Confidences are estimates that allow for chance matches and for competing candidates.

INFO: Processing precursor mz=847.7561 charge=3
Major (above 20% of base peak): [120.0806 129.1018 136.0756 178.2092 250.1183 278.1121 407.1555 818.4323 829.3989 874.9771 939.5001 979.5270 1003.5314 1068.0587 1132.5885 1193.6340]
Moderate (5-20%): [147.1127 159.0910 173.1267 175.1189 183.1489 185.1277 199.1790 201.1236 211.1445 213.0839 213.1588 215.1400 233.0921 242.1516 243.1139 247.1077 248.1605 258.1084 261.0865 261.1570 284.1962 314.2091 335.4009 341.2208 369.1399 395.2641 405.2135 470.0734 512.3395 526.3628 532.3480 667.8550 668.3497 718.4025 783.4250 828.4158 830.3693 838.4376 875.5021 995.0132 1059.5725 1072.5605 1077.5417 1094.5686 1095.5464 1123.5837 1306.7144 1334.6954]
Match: NYEEQEISLEIVDNFWGKVTK
Match probability: 99%
Also possible: none
Molecular formula: C115H173N27O38
Calculated mass: 2540.2435 Da
Precursor error: +1.2 ppm
Share of listed intensity explained: 65%
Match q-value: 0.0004
Residues the ladder does not order: N1-Y2, S8-E10, N14-W16, G17-V19
Identified fragments: 120.08 [imm F], 129.10 [y1-18], 136.08 [imm Y], 147.11 [y1], 159.09 [imm W], 173.13 [int(IS-28)], 201.12 [int(IS)], 213.16 [int(IV)], 248.16 [y2], 250.12 [a2], 258.11 [int(EQ)], 261.09 [b2-17], 278.11 [b2], 314.21 [int(ISL)], 407.16 [b3], 532.35 [y5], 818.43 [y14^2], 874.98 [y15^2], 939.50 [y16^2], 979.53 [y8], 995.01 [y17-17^2], 1003.53 [y17^2], 1068.06 [y18^2], 1077.54 [y9-17], 1094.57 [y9], 1123.58 [y19-18^2], 1132.59 [y19^2], 1193.63 [y10], 1306.71 [y11]

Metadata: Sample conditions: run type: standard; material: synthetic tryptic peptide pool. MS2 spectra: HCD, acquired on Orbitrap Fusion ETD. Source: synthetic peptides.